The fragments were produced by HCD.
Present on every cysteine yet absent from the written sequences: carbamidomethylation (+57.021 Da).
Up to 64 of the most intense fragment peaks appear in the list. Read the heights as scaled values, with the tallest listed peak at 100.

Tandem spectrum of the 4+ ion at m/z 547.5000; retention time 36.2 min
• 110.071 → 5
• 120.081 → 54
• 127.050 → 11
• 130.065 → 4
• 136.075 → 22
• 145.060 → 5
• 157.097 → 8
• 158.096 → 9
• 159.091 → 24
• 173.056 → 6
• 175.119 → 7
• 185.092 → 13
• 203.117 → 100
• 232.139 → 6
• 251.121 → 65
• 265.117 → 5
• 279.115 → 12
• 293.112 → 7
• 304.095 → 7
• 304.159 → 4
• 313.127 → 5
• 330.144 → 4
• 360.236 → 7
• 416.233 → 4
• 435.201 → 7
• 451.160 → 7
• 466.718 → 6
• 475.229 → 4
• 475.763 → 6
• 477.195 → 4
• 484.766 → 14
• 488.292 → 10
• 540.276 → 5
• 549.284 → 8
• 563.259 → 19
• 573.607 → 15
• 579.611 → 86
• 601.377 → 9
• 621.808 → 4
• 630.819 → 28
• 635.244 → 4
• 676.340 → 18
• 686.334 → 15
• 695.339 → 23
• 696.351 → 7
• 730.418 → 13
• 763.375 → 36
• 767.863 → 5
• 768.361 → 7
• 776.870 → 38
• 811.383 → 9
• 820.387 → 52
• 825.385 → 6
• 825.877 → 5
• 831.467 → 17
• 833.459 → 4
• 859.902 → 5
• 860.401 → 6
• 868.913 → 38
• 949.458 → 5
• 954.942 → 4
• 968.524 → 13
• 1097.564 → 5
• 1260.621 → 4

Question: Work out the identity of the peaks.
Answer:
488.292	y(4)
601.377	y(5) +L
730.418	y(6) +E
831.467	y(7) +T
416.233	y(7)^2
968.524	y(8) +H
484.766	y(8)^2
1097.564	y(9) +E
549.284	y(9)^2
1260.621	y(10) +Y
630.819	y(10)^2
695.339	y(11)^2 +E
776.870	y(12)^2 +Y
820.387	y(13)^2 +S
868.913	y(14)^2 +P
579.611	y(14)^3
954.942	y(16)^2 +GD
279.115	b(2) +FM
451.160	b(4) +GD
635.244	b(6) +PS
475.763	y(8)-H2O^2
540.276	y(9)-H2O^2
621.808	y(10)-H2O^2
686.334	y(11)-H2O^2
767.863	y(12)-H2O^2
768.361	y(12)-NH3^2
811.383	y(13)-H2O^2
859.902	y(14)-H2O^2
860.401	y(14)-NH3^2
251.121	a(2)
145.060	GD-CO internal
157.097	PS-CO internal
173.056	GD internal
185.092	PS internal
304.095	MGD internal
110.071	imm H
120.081	imm F
136.075	imm Y

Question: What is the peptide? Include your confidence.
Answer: FMGDPSYEYEHTELQKVN (0.99)

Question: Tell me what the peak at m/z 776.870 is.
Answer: m/z 776.870 corresponds to y(12)^2, i.e. the last 12 residues (YEYEHTELQKVN), charge 2+.

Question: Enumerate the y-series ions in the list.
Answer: y4, y5, y6, y7, y8, y9, y10, y11, y12, y13, y14 and y16.

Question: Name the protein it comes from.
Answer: Radial spoke head protein 9 homolog (RSPH9, Q9H1X1), residues 103 to 120.

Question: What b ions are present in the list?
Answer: b2, b4 and b6.